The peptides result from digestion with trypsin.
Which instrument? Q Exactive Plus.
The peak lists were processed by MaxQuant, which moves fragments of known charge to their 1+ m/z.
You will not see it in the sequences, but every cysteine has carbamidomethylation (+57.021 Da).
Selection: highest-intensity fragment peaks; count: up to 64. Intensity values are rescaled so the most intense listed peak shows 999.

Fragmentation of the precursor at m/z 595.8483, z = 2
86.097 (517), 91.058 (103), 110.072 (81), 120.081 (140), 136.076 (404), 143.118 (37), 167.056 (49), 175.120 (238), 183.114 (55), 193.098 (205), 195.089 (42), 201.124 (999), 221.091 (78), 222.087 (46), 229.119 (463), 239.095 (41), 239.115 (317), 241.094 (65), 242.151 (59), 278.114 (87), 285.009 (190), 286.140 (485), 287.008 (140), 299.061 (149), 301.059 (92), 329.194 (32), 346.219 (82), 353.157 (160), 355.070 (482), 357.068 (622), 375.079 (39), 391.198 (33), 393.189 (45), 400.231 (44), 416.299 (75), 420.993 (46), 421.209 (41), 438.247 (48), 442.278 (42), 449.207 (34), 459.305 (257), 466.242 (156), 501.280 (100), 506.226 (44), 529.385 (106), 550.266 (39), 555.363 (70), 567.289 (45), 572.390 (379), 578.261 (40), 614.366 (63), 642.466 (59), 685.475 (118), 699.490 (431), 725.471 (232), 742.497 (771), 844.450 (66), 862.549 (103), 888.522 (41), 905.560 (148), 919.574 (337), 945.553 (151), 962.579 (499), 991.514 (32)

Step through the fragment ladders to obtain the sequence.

Neutral precursor mass: 1189.682 Da, from m/z 595.8483 at charge 2+.

y series, read from the C-terminus, starting from water plus a proton (19.018):
y1 175.120: +156.102 = R
y2 346.219: +171.099 = K(+43.01)
y3 459.305: +113.086 = L/I
y4 572.390: +113.085 = L/I
y5 685.475: +113.085 = L/I
y6 742.497: +57.022 = G
y7 905.560: +163.063 = Y
y8 962.579: +57.019 = G
Step from the last y ion to MH+: 228.11 = a gap (could be D + L/I, or E + V, or M + P, in either order)

From a start of one proton (1.007), the b ions read from the N-terminal end:
b2 229.119: +228.112 = a gap (could be D + L/I, or E + V, or M + P, in either order)
b3 286.140: +57.021 = G
b4 449.207: +163.067 = Y
b5 506.226: +57.019 = G

Together the steps give <gap 228.112>GYGLLLK[+43.0058]R, with each open stretch written as its mass. Read L as L or I.

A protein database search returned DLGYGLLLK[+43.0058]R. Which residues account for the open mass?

The gap of 228.112 is DL, calculated 228.111.
Peptide mass: 1189.682 Da (calculated).

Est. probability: 90%
Assigned peaks: imm. L/I at 86.097; imm. Y at 136.076; y1 at 175.120; internal GY-CO at 193.098; a2 at 201.124; internal GY at 221.091; b2 at 229.119; internal GYG at 278.114; b3 at 286.140; y2-NH3 at 329.194; y2 at 346.219; internal LGYG at 391.198; a4 at 421.209; y3-NH3 at 442.278; b4 at 449.207; y3 at 459.305; b5 at 506.226; y4-NH3 at 555.363; y4 at 572.390; y5 at 685.475; y6-NH3 at 725.471; y6 at 742.497; y7 at 905.560; y8-NH3 at 945.553; y8 at 962.579